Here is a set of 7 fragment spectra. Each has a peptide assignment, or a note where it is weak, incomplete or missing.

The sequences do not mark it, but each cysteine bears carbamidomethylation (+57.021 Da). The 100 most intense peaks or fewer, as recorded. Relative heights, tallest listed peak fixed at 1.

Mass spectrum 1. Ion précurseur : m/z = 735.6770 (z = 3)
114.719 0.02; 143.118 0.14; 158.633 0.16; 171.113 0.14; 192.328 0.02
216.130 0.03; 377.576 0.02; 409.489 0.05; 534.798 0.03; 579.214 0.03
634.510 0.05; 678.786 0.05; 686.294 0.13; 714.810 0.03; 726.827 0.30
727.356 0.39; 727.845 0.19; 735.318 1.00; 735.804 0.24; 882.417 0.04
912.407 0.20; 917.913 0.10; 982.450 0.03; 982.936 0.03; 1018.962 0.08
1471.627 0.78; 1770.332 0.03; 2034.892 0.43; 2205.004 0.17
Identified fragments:
a2: 143.118
b2: 171.113
y7: 882.417
y16++: 917.913
y17++: 982.450
y18: 2034.892
p: 2205.004
Matches:
* AVAEEESKGSATYCTVCSKK	0.60

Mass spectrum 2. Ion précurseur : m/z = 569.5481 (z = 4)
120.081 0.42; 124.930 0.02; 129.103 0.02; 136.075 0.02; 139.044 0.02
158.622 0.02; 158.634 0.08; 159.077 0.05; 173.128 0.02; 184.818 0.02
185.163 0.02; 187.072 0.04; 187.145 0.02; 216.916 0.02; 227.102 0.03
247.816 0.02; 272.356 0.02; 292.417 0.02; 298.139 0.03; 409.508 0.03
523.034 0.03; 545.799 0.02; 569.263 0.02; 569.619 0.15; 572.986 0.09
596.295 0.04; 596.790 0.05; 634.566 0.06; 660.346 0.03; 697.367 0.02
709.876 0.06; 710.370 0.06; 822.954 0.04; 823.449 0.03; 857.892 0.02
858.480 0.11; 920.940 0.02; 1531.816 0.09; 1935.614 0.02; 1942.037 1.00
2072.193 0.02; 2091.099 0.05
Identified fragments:
Imm-F: 120.081
a2: 159.077
b2: 187.072
PE internal: 227.102
PEA internal: 298.139
y18++++: 523.034
y10++: 596.295
y11++: 660.346
y12++: 709.876
y14++: 822.954
y14++ 13C: 823.449
y15++: 858.480
y13: 1531.816
y17: 1942.037
Matches:
* DAFPEAIIVKPSDIFGREDR	0.90
PTMs: none
From protein: NADH dehydrogenase [ubiquinone] 1 alpha subcomplex subunit 9, mitochondrial (NDUFA9, Q16795)
Organism: Homo sapiens

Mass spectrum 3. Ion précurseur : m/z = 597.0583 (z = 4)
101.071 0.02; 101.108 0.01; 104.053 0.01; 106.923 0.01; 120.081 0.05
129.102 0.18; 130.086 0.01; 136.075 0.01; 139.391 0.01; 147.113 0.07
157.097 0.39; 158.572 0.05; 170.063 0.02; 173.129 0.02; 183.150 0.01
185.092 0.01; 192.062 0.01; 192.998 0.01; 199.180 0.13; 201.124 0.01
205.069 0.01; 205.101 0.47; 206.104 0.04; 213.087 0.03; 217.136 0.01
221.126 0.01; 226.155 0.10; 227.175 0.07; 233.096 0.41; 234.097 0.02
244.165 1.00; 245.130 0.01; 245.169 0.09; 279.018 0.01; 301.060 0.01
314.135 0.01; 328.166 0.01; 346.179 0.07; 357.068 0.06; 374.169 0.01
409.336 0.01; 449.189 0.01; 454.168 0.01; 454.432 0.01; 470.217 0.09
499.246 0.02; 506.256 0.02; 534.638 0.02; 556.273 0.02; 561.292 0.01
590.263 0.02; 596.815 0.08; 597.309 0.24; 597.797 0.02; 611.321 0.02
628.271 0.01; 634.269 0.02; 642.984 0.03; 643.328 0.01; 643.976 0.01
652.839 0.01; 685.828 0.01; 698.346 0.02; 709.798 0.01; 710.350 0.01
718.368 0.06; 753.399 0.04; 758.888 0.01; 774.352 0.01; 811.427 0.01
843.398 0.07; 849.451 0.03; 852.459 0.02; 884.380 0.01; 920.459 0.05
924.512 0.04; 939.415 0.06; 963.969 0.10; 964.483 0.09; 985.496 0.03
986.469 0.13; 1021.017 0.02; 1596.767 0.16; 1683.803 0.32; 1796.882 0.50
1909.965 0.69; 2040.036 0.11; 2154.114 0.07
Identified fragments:
Imm-K: 101.108
Imm-M: 104.053
Imm-F: 120.081
y1-H2O: 129.102
y1-NH3: 130.086
y1: 147.113
SP-CO internal: 157.097
IS-CO internal: 173.129
SP internal: 185.092
II-CO internal: 199.180
IS internal: 201.124
a2: 205.101
a2 13C: 206.104
DP internal: 213.087
MI-CO internal: 217.136
y2-H2O: 226.155
II internal: 227.175
b2: 233.096
b2 13C: 234.097
y2: 244.165
MI internal: 245.130
y2 13C: 245.169
SPE internal: 314.135
b3-H2O: 328.166
b3: 346.179
y18+++: 642.984
y20+++: 718.368
y17++: 920.459
y18++: 963.969
y10: 985.496
y15-NH3: 1596.767
b16-NH3: 1683.803
y19: 2040.036
Matches:
* TMIISPERLDPFADGGKTPDPK	0.90
PTMs: none
From protein: Splicing factor 3B subunit 1 (SF3B1, O75533)
Organism: Homo sapiens

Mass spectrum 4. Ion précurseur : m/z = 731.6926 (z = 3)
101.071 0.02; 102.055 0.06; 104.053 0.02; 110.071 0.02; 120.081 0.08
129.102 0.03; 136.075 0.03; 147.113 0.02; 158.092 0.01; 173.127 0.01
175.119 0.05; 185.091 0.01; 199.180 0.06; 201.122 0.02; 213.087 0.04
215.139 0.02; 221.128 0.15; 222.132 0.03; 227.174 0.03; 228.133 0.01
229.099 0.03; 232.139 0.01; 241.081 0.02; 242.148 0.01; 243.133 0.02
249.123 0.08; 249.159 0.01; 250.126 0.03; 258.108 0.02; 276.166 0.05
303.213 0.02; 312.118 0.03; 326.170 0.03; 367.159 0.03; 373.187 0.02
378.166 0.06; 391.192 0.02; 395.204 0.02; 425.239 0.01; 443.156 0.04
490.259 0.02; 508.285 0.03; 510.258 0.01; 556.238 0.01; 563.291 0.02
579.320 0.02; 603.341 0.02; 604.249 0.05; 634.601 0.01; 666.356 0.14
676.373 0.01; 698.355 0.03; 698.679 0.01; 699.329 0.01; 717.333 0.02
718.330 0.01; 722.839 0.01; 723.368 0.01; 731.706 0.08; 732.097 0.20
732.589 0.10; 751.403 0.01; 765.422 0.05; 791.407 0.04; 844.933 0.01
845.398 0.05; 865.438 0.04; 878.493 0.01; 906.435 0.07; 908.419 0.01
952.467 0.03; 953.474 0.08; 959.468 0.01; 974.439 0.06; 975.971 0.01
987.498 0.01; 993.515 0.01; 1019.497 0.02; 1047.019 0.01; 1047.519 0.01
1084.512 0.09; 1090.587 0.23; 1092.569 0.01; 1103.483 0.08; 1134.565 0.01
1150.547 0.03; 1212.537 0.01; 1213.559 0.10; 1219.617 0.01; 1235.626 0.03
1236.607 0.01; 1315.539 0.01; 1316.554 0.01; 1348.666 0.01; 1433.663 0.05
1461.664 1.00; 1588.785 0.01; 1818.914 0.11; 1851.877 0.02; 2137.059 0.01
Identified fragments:
Imm-Q: 101.071
Imm-E: 102.055
Imm-M: 104.053
Imm-H: 110.071
Imm-F: 120.081
Imm-Y: 136.075
y1-NH3: 158.092
y1: 175.119
y2: 232.139
PDL internal: 326.170
MLQ internal: 373.187
y3: 395.204
PDLV internal: 425.239
y4: 508.285
y5: 579.320
b5: 604.249
y6: 666.356
b6-H2O: 699.329
b6: 717.333
b6 13C: 718.330
y7: 765.422
b7: 845.398
y8: 878.493
b8: 974.439
y9: 993.515
y18-H2O++: 1019.497
y10: 1090.587
b9: 1103.483
y11: 1219.617
b11: 1315.539
y12: 1348.666
Matches:
* HFSTMLQEEPDLVSAIYGR	0.99
PTMs: none
From protein: Tetratricopeptide repeat protein 13 (TTC13, Q8NBP0)
Organism: Homo sapiens

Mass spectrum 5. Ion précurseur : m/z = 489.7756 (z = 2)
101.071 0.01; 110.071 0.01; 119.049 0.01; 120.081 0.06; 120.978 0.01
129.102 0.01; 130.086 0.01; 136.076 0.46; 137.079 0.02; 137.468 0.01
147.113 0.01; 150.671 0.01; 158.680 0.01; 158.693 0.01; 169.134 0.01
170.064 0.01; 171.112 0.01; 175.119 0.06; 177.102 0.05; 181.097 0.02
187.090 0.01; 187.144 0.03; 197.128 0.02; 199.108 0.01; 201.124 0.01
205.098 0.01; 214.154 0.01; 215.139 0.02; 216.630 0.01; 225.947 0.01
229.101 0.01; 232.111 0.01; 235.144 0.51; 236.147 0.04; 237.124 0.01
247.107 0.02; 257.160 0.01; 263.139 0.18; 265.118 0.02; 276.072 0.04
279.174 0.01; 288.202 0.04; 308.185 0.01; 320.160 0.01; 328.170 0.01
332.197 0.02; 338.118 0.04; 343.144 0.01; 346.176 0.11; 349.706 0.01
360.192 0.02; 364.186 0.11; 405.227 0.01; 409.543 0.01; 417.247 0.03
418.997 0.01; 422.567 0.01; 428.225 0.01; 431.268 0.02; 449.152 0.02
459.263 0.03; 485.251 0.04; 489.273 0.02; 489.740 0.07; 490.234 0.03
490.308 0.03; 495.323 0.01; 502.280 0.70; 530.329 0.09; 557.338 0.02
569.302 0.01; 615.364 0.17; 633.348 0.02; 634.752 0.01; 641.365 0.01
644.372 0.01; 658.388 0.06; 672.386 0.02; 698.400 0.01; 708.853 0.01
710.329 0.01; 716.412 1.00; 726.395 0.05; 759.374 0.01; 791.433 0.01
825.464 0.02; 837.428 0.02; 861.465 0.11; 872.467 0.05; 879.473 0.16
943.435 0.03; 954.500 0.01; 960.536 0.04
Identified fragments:
Imm-Y: 136.076
Imm-Y 13C: 137.079
y1: 175.119
TL-CO internal: 187.144
TL-H2O internal: 197.128
TL internal: 215.139
PM internal: 229.101
a2: 235.144
a2 13C: 236.147
YT-CO internal: 237.124
YT-H2O internal: 247.107
y2-NH3: 257.160
b2: 263.139
YT internal: 265.118
y5++: 308.185
PMV internal: 328.170
b3-H2O: 346.176
y6-H2O++: 349.706
b3: 364.186
y3: 405.227
b4-H2O: 459.263
y4-NH3: 485.251
y4: 502.280
y5: 615.364
y6-H2O: 698.400
y6: 716.412
y7-H2O: 861.465
y7: 879.473
Matches:
* VYTLPMVR	0.99
PTMs: none
From protein: Probable E3 ubiquitin-protein ligase HERC1 (HERC1, Q15751)
Organism: Homo sapiens

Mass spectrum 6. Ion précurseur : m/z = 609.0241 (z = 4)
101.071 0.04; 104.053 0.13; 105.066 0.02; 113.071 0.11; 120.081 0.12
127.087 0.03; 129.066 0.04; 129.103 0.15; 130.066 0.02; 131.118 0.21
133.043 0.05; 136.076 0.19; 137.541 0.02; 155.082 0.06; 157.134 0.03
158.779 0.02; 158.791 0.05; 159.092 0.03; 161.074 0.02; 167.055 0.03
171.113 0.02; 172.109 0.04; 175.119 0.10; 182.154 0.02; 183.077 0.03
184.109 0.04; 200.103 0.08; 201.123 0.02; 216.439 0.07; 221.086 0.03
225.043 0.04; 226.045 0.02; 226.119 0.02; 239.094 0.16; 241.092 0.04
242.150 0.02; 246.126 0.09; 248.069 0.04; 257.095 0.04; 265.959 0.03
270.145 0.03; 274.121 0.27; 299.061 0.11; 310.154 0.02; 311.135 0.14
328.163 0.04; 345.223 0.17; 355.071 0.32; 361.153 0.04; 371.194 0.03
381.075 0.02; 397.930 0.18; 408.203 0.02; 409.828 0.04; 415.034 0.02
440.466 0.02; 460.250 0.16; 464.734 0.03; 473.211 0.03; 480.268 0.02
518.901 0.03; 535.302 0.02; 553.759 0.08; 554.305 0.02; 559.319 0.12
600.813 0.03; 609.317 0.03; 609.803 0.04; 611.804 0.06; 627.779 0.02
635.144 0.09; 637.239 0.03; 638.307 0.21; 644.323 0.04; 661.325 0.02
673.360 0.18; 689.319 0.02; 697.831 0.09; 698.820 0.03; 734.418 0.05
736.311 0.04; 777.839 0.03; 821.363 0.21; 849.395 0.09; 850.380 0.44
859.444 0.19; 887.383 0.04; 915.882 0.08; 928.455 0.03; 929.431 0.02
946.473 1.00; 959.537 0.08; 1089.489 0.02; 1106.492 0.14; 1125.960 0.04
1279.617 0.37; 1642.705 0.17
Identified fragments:
a1: 101.071
Imm-M: 104.053
Imm-F: 120.081
Imm-C(cam): 133.043
Imm-Y: 136.076
a2: 172.109
b2-NH3: 183.077
b2: 200.103
b3-H2O: 310.154
b3-NH3: 311.135
b3: 328.163
y9+++: 408.203
b4-H2O: 473.211
y12+++: 518.901
y9++: 611.804
y4: 638.307
b6: 661.325
y11-NH3++: 689.319
y11++: 697.831
y5-NH3: 736.311
y12++: 777.839
y13++: 821.363
y6: 850.380
y10: 1279.617
Matches:
* QAQYLGMSCDGPFKPDHYRY	0.99
PTMs: only the fixed ones
From protein: Adenosylhomocysteinase (AHCY, P23526)
Organism: Homo sapiens

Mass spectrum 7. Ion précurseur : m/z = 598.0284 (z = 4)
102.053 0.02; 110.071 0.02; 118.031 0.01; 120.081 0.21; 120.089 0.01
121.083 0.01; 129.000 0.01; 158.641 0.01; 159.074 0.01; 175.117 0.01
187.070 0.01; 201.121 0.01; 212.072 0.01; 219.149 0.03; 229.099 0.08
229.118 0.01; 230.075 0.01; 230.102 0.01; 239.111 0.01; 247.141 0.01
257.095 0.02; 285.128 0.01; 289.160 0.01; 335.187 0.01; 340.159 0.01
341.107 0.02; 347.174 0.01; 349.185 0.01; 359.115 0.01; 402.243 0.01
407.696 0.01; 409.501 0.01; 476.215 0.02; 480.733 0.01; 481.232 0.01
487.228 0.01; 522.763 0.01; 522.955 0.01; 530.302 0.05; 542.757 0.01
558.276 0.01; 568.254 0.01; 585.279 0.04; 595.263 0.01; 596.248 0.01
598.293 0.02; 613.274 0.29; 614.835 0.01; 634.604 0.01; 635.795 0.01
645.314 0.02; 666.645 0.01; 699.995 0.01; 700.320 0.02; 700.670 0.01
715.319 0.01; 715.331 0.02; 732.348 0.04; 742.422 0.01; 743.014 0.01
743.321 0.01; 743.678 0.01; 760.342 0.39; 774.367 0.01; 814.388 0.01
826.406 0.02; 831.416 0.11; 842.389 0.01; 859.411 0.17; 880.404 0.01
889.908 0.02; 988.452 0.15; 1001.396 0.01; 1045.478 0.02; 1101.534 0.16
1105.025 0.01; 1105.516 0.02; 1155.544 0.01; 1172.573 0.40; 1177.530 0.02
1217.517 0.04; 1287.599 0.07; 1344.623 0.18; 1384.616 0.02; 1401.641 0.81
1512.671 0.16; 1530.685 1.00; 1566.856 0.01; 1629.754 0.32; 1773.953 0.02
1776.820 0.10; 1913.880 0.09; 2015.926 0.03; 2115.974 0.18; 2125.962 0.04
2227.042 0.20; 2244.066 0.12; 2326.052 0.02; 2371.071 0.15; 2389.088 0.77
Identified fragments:
Imm-E: 102.053
Imm-H: 110.071
y1: 175.117
y3: 476.215
b10-NH3++: 542.757
y4-H2O: 595.263
y4-NH3: 596.248
y4: 613.274
b8-NH3: 842.389
b8: 859.411
b15-NH3++: 880.404
b9: 988.452
b10: 1101.534
y10-NH3: 1384.616
y10: 1401.641
y11-H2O: 1512.671
y11: 1530.685
b15: 1776.820
b16: 1913.880
p: 2389.088
Matches:
* GKTESEAREIEHVM(ox)YHDWR	0.60

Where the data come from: The sample was obtained from Homo sapiens. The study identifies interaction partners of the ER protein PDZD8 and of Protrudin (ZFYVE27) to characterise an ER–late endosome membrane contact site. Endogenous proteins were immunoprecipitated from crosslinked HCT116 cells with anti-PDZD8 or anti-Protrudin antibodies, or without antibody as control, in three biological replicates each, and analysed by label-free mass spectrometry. DSP-crosslinked HCT116 lysates; antibody pull-down on protein G magnetic beads, on-column trypsin digestion, C18 StageTips; 50 cm PepMap column, 140 min gradient, Q Exactive Plus, data-dependent top-10 HCD; MaxQuant/Andromeda peak lists. The proteins underwent trypsin digestion. These spectra were measured on Q Exactive Plus. Charge deconvolution was applied to those fragments whose charge was readable.